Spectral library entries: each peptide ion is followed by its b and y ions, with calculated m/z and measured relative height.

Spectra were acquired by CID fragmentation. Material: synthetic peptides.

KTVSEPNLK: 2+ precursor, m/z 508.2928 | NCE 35
147.113 1 y1
230.150 5 b2
260.197 2 y2
329.218 3 b3
393.721 1 y7^2
416.250 1 b4
435.240 2 b8^2
471.293 35 y4
545.293 14 b5
600.335 5 y5
687.367 34 y6
756.389 7 b7
786.436 55 y7
869.473 28 b8
887.483 100 y8

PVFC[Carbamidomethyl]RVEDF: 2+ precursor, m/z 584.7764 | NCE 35
166.086 3 y1
197.128 12 b2
281.113 12 y2
330.668 2 b5^2
344.197 8 b3
380.202 3 b6^2
410.156 4 y3
413.182 2 y6^2
444.723 30 b7^2
486.716 3 y7^2
502.237 100 b8^2
504.228 5 b4
509.224 3 y4
536.250 2 y8^2
660.329 10 b5
665.325 9 y5
759.397 18 b6
825.356 35 y6
888.440 21 b7
972.424 57 y7
1003.467 11 b8
1071.493 5 y8

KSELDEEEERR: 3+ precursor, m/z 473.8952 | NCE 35
166.114 9 y2^2
175.119 5 y1
230.635 7 y3^2
287.148 1 b5^2
295.156 5 y4^2
331.220 4 y2
345.177 3 b3
351.669 1 b6^2
359.678 14 y5^2
416.190 3 b7^2
424.199 39 y6^2
458.261 13 b4
460.263 8 y3
481.712 3 y7^2
538.254 17 y8^2
545.233 3 b9^2
573.288 11 b5
589.305 35 y4
602.776 18 y9^2
623.283 4 b10^2
646.292 100 y10^2
702.330 2 b6
1089.458 2 b9

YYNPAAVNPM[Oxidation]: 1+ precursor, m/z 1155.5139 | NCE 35
377.149 17 y3
441.177 3 b3
476.217 2 y4
538.230 2 b4
547.254 5 y5
609.267 2 b5
680.304 12 b6
715.344 29 y7
779.372 95 b7
829.387 9 y8
893.415 100 b8
990.468 5 b9

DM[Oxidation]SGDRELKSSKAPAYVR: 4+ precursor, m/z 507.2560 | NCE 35
175.119 4 y1
263.070 6 b2
274.187 4 y2
303.174 82 y5^2
338.692 18 y6^2
350.102 1 b3
369.549 3 y10^3
402.740 3 y7^2
407.123 36 b4
437.251 32 y3
446.256 3 y8^2
450.258 3 y12^3
450.882 15 b12^3
460.693 4 b8^2
474.561 19 b13^3
489.772 24 y9^2
502.291 1 y13^3
522.150 4 b5
524.740 3 b9^2
530.591 4 b15^3
540.634 3 y14^3
553.819 12 y10^2
559.641 19 y15^3
568.256 3 b10^2
584.946 3 b16^3
588.651 100 y16^3
605.341 46 y5
610.362 4 y11^2
611.772 3 b11^2
617.968 1 b17^3
637.663 4 y17^3
675.820 22 b12^2
676.378 32 y6
678.251 1 b6
711.338 38 b13^2
807.294 10 b7
920.378 4 b8

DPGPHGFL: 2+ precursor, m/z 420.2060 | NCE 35
132.102 12 y1
213.087 23 b2
252.614 5 b5^2
270.108 11 b3
279.170 6 y2
285.655 3 y5^2
314.166 56 y6^2
336.192 8 y3
354.659 42 b7^2
362.692 100 y7^2
367.161 5 b4
473.251 5 y4
504.220 24 b5
561.242 5 b6
570.303 16 y5
627.325 64 y6
708.310 42 b7

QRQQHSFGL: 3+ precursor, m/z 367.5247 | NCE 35
132.102 4 y1
143.087 1 b2^2
189.123 4 y2
383.191 1 b6^2
456.725 11 b7^2
485.236 100 b8^2

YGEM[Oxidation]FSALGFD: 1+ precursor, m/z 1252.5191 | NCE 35
451.219 1 y4
497.170 7 b4
522.256 1 y5
609.288 2 y6
644.238 11 b5
731.271 6 b6
756.356 8 y7
802.308 23 b7
903.392 5 y8
915.392 76 b8
972.413 29 b9
1032.434 3 y9
1119.482 100 b10

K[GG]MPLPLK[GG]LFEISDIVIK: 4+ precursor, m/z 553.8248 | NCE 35
236.678 1 y4^2
260.197 3 y2
292.665 10 b4^2
337.708 7 y6^2
341.191 13 b5^2
359.265 4 y3
374.186 9 b2
383.899 3 b8^3
394.250 16 y7^2
397.733 7 b6^2
432.921 2 b9^3
458.771 3 y8^2
471.238 9 b3
472.349 6 y4
473.613 2 y11^3
475.936 14 b10^3
513.630 21 b11^3
518.802 6 b7^2
532.305 10 y9^2
542.641 7 b12^3
543.659 100 y13^3
575.344 11 b8^2
581.354 1 y14^3
584.322 52 b4
587.376 14 y5
588.847 8 y10^2
613.705 6 y15^3
618.678 2 b14^3
648.878 5 b9^2
651.701 2 b15^3
674.408 48 y6
689.395 4 b16^3
709.916 18 y11^2
713.400 64 b10^2
766.458 9 y12^2
769.942 5 b11^2
787.492 14 y7
794.459 1 b6
814.985 74 y13^2
870.971 3 b13^2
871.527 5 y14^2
916.535 3 y8
920.053 5 y15^2
927.513 3 b14^2
977.048 4 b15^2

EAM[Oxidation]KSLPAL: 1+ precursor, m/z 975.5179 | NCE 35
348.122 5 b3
413.276 3 y4
476.217 9 b4
563.249 8 b5
628.403 7 y6
676.333 100 b6
773.386 3 b7
775.438 4 y7
844.423 15 b8
846.475 5 y8

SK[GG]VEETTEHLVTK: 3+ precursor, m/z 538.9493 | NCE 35
215.126 2 b3^2
230.660 1 y4^2
248.160 7 y2
299.190 7 y5^2
330.177 21 b2
344.169 1 b5^2
347.229 7 y3
363.711 21 y6^2
394.693 1 b6^2
414.235 19 y7^2
429.246 13 b3
445.217 2 b7^2
460.313 9 y4
464.759 27 y8^2
529.280 10 y9^2
558.288 3 b4
578.267 9 b9^2
593.801 29 y10^2
597.372 12 y5
634.810 38 b10^2
643.335 100 y11^2
684.344 12 b11^2
687.331 9 b5
726.414 19 y6
734.868 17 b12^2
764.404 3 y12^2
788.378 4 b6
827.462 9 y7
889.426 1 b7
928.510 4 y8
1018.469 2 b8
1057.552 3 y9

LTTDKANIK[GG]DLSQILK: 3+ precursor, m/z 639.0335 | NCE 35
187.144 4 y3^2
215.139 9 b2
260.197 5 y2
373.281 3 y3
429.240 3 b8^2
431.214 3 b4
501.340 7 y4
529.814 26 y8^2
550.309 15 b9^2
559.309 4 b5
586.356 12 y9^2
588.372 18 y5
607.822 10 b10^2
630.346 30 b6
643.377 2 y10^2
664.364 3 b11^2
678.896 5 y11^2
701.456 18 y6
707.880 2 b12^2
742.943 13 y12^2
744.389 11 b7
771.910 3 b13^2
800.457 13 y13^2
816.483 40 y7
828.452 16 b14^2
850.981 100 y14^2
857.473 19 b8
884.994 12 b15^2
901.505 25 y15^2
1058.620 6 y8

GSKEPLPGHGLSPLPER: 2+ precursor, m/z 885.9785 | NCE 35
273.156 1 b3
401.214 8 y3
402.198 16 b4
499.251 1 b5
503.277 5 y9^2
514.298 2 y4
531.788 1 y10^2
537.291 1 b11^2
580.315 26 y11^2
611.351 14 y5
612.335 15 b6
636.857 3 y12^2
685.383 28 y13^2
698.383 15 y6
709.388 1 b7
734.401 1 b15^2
749.904 4 y14^2
766.409 3 b8
798.923 1 b16^2
811.467 6 y7
813.952 14 y15^2
857.468 17 y16^2
868.489 44 y8
903.468 8 b9
960.490 2 b10
1005.548 7 y9
1062.569 6 y10
1073.574 7 b11
1159.622 100 y11
1160.606 50 b12
1272.706 4 y12
1369.759 70 y13
1370.743 44 b14
1498.801 5 y14
1596.838 5 b16